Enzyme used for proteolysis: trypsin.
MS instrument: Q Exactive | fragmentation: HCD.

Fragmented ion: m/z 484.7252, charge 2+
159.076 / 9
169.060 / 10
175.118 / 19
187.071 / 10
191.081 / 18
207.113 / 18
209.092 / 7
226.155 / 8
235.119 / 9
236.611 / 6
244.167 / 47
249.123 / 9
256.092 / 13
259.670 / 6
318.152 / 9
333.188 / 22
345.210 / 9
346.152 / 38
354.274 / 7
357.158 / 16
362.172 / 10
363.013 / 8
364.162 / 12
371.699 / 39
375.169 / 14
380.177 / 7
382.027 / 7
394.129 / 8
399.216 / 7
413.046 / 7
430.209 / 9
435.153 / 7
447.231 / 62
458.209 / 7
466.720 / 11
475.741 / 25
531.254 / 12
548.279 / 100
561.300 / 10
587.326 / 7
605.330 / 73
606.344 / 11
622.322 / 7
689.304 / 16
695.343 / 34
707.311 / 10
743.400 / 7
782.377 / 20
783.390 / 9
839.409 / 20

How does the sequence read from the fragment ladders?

Precursor neutral mass is 967.436 Da (m/z 484.7252, charge state 2+).

y series read C-terminus first; origin at water plus a proton (19.018):
y1 175.118: +156.100 = R
y3 333.188: +158.070 = perhaps A + S, or G + T (order unknown)
y4 447.231: +114.043 = N
y5 548.279: +101.048 = T
y6 695.343: +147.064 = F
y7 782.377: +87.034 = S
y8 839.409: +57.032 = G
From the last y ion to the intact peptide (MH+): 129.03 = E

Putting the steps together: EGSFTN(158.070 Da)R. This is not a full sequence.

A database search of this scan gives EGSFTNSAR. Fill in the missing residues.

The gap of 158.070 is SA, calculated 158.069.
Calculated mass 967.436 Da; observed 967.436 Da.

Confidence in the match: firm
Assignments:
y1+ 175.118
y3+ 333.188
y4+ 447.231
y5+ 548.279
y6+ 695.343
y7+ 782.377
y8+ 839.409
b2+ 187.071
y4-NH3+ 430.209
y5-NH3+ 531.254
b2-H2O+ 169.060
b3-H2O+ 256.092
a2+ 159.076